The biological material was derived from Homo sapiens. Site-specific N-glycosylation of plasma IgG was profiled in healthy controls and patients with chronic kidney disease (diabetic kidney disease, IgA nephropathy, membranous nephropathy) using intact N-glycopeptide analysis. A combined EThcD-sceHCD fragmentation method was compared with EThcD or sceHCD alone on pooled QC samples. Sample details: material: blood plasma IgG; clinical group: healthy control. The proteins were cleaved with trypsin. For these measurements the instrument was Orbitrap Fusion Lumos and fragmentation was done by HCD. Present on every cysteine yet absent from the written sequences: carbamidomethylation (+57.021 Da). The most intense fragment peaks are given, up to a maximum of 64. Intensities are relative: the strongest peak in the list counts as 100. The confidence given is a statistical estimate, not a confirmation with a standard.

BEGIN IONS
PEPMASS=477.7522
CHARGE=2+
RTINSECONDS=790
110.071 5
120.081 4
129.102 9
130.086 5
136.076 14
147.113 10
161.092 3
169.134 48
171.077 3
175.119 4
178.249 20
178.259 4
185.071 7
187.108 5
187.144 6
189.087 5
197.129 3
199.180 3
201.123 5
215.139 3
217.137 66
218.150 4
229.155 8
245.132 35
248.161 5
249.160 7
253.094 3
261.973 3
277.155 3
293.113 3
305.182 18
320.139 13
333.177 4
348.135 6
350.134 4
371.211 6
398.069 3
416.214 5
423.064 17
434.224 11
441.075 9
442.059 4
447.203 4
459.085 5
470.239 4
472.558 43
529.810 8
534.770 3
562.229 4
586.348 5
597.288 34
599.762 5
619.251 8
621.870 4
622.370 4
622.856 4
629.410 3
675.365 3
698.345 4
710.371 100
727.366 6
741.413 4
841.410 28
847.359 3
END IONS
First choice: no reliable match